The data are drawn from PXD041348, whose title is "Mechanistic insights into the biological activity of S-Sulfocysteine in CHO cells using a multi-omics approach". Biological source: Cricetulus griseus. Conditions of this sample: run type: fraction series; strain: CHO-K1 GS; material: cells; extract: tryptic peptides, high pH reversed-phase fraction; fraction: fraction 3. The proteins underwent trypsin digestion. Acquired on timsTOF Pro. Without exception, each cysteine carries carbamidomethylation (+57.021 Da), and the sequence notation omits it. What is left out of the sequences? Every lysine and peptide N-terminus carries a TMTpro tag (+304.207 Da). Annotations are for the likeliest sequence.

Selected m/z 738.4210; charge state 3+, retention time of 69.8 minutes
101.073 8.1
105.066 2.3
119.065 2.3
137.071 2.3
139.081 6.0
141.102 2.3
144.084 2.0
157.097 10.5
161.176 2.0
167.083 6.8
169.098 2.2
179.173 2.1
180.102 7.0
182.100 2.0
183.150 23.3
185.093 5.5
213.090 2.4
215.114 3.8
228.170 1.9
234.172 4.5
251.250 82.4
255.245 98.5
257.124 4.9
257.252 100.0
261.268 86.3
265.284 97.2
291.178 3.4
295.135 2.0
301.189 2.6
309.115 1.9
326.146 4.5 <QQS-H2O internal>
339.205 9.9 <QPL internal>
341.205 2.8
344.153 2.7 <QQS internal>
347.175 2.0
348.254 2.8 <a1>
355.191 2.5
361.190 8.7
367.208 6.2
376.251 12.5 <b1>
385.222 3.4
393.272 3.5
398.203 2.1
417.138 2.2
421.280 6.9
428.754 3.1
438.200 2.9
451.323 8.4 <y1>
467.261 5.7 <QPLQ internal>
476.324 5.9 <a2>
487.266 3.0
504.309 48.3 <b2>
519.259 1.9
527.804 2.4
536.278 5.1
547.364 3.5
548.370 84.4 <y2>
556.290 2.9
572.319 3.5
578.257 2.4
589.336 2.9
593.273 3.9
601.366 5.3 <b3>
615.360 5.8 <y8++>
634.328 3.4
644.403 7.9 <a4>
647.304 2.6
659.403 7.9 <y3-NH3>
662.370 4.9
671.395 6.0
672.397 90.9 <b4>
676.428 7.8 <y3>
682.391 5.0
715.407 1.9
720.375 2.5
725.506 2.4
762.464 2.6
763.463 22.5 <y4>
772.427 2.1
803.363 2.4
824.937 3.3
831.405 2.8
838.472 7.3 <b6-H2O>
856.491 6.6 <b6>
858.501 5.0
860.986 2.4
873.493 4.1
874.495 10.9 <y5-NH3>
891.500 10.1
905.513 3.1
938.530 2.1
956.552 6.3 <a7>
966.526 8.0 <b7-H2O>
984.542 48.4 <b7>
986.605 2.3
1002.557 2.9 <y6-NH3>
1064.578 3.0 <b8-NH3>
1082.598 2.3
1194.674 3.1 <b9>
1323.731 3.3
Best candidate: AQPAPSQPLQQSQPK
Probability correct: 99%
Formula: C85[13C]14H163N23[15N]4O29 | Mass error: -2.2 ppm | Matched intensity: 37%